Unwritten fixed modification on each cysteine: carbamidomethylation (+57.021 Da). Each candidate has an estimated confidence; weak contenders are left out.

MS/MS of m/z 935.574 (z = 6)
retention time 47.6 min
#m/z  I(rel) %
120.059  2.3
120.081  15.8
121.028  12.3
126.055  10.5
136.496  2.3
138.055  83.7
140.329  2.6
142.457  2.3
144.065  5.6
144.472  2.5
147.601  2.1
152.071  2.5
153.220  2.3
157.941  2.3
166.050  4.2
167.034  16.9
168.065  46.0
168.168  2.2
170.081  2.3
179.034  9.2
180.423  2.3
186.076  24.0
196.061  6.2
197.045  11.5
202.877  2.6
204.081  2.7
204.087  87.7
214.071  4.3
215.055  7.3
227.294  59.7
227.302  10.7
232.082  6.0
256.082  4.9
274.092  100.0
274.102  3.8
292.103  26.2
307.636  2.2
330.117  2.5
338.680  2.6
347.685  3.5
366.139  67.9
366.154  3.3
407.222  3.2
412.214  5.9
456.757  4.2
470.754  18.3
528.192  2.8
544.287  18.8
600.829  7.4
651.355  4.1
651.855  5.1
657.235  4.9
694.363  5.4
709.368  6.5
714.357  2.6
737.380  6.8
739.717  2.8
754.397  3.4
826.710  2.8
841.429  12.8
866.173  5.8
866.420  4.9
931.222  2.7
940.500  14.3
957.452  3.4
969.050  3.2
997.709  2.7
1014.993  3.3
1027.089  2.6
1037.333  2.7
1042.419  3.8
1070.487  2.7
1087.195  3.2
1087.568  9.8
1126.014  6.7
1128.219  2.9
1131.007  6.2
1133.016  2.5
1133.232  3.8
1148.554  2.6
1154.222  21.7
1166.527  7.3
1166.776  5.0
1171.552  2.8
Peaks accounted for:
  694.36 b6
  347.69 b6²⁺
  841.43 b7
  940.50 b8
  470.75 b8²⁺
  1087.57 b9
  544.29 b9²⁺
  600.83 b10²⁺
  651.36 b11²⁺
  737.38 b13²⁺
  338.68 b6-H2O²⁺
  412.21 b7-H2O²⁺
  1014.99 b19-H2O²⁺
  138.06 HexNAc fragment oxonium
  144.07 HexNAc fragment oxonium
  168.07 HexNAc-2H2O oxonium
  186.08 HexNAc-H2O oxonium
  204.09 HexNAc oxonium
  366.14 HexHexNAc oxonium
  528.19 Hex2HexNAc oxonium
  997.71 Y4⁴⁺
  1154.22 Y1³⁺
  274.10 int(TDG)
  120.08 immonium F
  651.86 b11²⁺ M+1
Candidates, best first:
#1 RHAELSFVFLTDGVTGNDSLHESAHSM[Oxidation]RK, glycosylated (about 2351 Da of glycan, composition uncertain) (0.90)
Neutral mass: 5607.400 Da

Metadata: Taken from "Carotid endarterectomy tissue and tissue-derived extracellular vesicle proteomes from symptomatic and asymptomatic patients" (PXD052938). Sample organism: Homo sapiens. For digestion, trypsin was used. The measurements used Orbitrap Exploris 480 as the mass spectrometer and HCD for fragmentation.